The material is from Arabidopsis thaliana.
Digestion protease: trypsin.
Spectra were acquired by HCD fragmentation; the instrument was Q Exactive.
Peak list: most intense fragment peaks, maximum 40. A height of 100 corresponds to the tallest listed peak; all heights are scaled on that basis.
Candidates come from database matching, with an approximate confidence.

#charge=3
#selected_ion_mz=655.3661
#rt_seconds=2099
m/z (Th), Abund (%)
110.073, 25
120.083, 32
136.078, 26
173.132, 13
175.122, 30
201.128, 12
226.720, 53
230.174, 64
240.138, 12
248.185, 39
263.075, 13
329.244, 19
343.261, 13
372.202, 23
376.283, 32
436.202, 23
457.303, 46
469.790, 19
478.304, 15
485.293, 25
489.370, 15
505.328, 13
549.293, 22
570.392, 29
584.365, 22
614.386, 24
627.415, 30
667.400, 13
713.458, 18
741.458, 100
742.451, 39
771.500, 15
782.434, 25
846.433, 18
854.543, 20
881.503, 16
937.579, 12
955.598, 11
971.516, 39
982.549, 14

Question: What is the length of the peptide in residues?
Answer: 16 residues long.

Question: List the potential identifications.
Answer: (tmt)-VQLGNITVDM(ox)VIGGM(ox)R - 99%

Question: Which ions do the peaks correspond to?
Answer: y1 (175.122), whole tag (230.174), b1 (329.244), y4-CH4SO (372.202), y4 (436.202), b2 (457.303), y5-CH4SO (485.293), y5 (549.293), b3 (570.392), y6-CH4SO (584.365), b4 (627.415), a5 (713.458), b5 (741.458), b5 isotope (742.451), y8-CH4SO (846.433), b6 (854.543), b7-H2O (937.579), b7 (955.598), p²⁺ (982.549)

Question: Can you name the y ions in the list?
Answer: y1, y4 and y5.

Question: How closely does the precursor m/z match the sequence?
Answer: Error +16.8 ppm vs. calculated m/z 655.3551.

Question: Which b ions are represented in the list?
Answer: b1, b2, b3, b4, b5, b6 and b7.